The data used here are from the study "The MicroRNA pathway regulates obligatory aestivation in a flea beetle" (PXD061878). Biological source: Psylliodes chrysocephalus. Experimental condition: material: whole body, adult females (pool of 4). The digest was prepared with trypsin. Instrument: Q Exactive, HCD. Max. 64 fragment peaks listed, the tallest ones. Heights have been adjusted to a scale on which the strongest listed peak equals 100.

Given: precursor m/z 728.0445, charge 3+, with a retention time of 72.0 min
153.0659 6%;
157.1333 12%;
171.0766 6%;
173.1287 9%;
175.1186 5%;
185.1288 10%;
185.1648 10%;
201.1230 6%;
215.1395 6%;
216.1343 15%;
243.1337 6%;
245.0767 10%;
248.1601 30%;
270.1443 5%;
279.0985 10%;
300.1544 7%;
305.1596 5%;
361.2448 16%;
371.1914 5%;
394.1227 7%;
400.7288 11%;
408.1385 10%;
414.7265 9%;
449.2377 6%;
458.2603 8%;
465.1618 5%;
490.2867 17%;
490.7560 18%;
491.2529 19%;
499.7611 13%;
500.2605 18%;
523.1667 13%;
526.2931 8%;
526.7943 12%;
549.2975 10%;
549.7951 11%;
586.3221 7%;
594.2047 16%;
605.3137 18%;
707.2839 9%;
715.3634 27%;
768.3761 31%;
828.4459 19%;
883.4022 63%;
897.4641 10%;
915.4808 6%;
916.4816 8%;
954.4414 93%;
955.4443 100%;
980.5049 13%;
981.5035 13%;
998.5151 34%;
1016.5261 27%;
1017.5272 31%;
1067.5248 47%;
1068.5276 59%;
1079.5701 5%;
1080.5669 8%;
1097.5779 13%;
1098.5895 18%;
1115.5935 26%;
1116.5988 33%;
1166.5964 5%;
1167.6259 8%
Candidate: SKIEQELSTVIADYDEITK (confidence 99%)
Mods: none
Chemical formula: C95H156N22O36
Calculated monoisotopic mass: 2181.1053 Da
Explained intensity: 80%
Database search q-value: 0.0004
Residues the ladder does not order: S1-K2, I3-E4, T18-K19
Identified fragments: {"internal IA-28": 157.1333, "internal LS-28": 173.1287, "internal IA": 185.1288, "internal LS": 201.1230, "internal IT": 215.1395, "b2": 216.1343, "internal IE": 243.1337, "internal DE": 245.0767, "y2": 248.1601, "internal DY": 279.0985, "internal IAD": 300.1544, "y3": 361.2448, "internal IEQ": 371.1914, "internal DYD": 394.1227, "internal YDE": 408.1385, "b7^2+": 414.7265, "b8-18^2+": 449.2377, "b4": 458.2603, "internal ADYD": 465.1618, "y4": 490.2867, "b9-18^2+": 499.7611, "internal DYDE": 523.1667, "b10-18^2+": 549.2975, "b10-18^2+ isotope": 549.7951, "b5": 586.3221, "y5": 605.3137, "b6": 715.3634, "y6": 768.3761, "b7": 828.4459, "y7": 883.4022, "b8-18": 897.4641, "b8": 915.4808, "y8": 954.4414, "y8 isotope": 955.4443, "b9-18": 998.5151, "b9": 1016.5261, "b9 isotope": 1017.5272, "y9": 1067.5248, "y9 isotope": 1068.5276, "b10-18": 1097.5779, "b10": 1115.5935, "b10 isotope": 1116.5988, "y10": 1166.5964}